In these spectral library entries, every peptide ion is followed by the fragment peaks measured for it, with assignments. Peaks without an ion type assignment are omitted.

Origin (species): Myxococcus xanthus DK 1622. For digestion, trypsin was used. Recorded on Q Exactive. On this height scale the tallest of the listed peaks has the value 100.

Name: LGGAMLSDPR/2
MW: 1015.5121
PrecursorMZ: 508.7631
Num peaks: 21
86.097 54 Imm-L/I
104.053 7 Imm-M
143.118 5 a2
158.093 5 y1-NH3
171.113 13 b2
175.119 19 y1
186.087 3 int. GGA
228.134 13 b3
255.146 3 y2-NH3
260.107 3 int. GAM
271.177 8 a4
272.172 100 y2
299.171 7 b4
317.126 3 int. GGAM
402.218 3 a5
430.212 4 b5
474.231 4 y4
587.316 7 y5
718.354 6 y6
846.412 3 y8
903.438 8 y9
Match confidence: high

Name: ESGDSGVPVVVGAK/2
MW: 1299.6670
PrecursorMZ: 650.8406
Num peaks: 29
102.056 7 a1
129.102 38 y1-H2O
130.086 4 y1-NH3
147.113 17 y1
169.134 14 int. VP-CO
189.087 14 a2
197.129 11 int. VP
199.072 12 b2-H2O
201.124 4 y2-NH3
217.082 11 b2
218.150 4 y2
242.077 4 int. SGD-H2O
256.166 13 int. VVG
260.088 12 int. SGD
275.171 27 y3
296.197 13 int. VPV
327.202 7 int. VVGA
335.219 9 y7^2+
353.219 4 int. GVPV
371.119 7 b4-H2O
374.240 24 y4
395.265 9 int. VPVV
458.151 12 b5-H2O
473.308 9 y5
523.323 4 int. PVVVGA
669.430 100 y7
768.503 4 y8
825.522 33 y9
912.548 8 y10
Match confidence: high

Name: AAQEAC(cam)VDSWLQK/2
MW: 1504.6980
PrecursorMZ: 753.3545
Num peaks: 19
115.087 55 a2
129.102 73 y1-H2O
130.087 35 y1-NH3
143.081 70 b2
147.113 54 y1
159.091 18 Imm-W
258.144 31 y2-NH3
271.140 59 b3
275.171 16 y2
329.145 40 int. AQE
388.257 57 y3
400.183 32 b4
574.336 15 y4
661.364 41 y5
673.309 50 y11-H2O^2+
776.391 62 y6
1035.493 84 y8
1106.527 100 y9
1235.574 63 y10
Match confidence: high

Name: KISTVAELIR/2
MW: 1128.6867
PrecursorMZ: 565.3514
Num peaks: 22
84.045 5 Imm-E-H2O
84.082 100 Imm-K-NH3
86.097 45 Imm-L/I
101.108 13 a1
102.056 3 Imm-E
158.092 4 y1-NH3
175.119 22 y1
214.191 6 a2
224.176 7 b2-H2O
225.160 5 b2-NH3
242.186 11 b2
288.204 3 y2
329.219 3 b3
401.288 6 y3
530.333 3 y4
556.347 2 p-H2O^2+
601.371 16 y5
700.436 9 y6
801.484 14 y7
870.509 4 y8-H2O
888.515 96 y8
1001.600 29 y9
Match confidence: high